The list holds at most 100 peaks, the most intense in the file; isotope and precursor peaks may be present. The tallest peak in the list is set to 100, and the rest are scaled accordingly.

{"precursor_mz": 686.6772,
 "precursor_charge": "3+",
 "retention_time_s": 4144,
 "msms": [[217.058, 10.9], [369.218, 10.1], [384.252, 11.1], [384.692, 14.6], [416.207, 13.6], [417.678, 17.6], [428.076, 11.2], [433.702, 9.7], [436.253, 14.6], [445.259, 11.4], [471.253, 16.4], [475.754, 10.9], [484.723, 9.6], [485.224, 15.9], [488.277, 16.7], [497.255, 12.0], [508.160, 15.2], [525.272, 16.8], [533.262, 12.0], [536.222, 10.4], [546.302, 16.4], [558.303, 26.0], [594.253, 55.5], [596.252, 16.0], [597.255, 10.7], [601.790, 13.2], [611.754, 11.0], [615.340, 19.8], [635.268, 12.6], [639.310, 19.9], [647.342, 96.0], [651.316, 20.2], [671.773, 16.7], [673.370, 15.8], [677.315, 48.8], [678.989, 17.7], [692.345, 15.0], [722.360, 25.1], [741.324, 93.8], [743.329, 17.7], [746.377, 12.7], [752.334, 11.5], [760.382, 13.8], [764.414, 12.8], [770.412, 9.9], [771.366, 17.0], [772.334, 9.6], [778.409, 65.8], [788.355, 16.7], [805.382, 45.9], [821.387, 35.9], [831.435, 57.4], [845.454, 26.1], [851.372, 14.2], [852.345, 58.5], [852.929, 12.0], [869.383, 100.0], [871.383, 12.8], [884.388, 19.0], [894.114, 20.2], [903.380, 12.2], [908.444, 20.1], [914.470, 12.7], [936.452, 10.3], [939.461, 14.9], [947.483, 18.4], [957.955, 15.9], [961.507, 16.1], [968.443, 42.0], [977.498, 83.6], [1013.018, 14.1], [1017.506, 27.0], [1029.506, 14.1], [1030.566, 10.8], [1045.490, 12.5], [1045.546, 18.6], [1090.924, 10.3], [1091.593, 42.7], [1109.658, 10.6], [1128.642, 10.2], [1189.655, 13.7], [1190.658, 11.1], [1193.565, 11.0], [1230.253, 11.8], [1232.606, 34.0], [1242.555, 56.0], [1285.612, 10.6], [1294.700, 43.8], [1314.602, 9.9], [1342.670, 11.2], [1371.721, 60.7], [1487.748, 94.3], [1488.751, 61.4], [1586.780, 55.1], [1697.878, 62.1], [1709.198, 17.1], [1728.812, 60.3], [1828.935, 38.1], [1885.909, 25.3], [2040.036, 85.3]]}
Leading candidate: KVTQSAYAQIVQFGM[Oxidation]NEK
Assignment confidence: strong, 90%
Could also be: none close
Bonds covered: 7 of 17; Protein: Mitochondrial inner membrane m-AAA protease component AFG3L2 (AFG3L2, Q9Y4W6); Location: 652-669; Species: Homo sapiens; Residues whose order the peaks leave open: K1-A6, A8-Q9, G14-K18
Interpreted peaks:
  594.25 y5
  741.32 y6
  869.38 y7
  968.44 y8
  484.72 y8²⁺
  722.36 y12²⁺
  615.34 b6
  778.41 b7
  977.50 b9
  1189.66 b11
  805.38 y7-CH4SO
  851.37 y7-H2O
  852.35 y7-NH3
  760.38 b7-H2O
  831.44 b8-H2O
  1190.66 b11+i

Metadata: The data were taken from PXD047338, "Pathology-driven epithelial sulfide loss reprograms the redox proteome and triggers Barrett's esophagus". The sample material stems from Homo sapiens. Conditions of this sample: material: esophageal biopsy. Enzyme used for proteolysis: trypsin. Acquisition instrument: timsTOF Pro 2.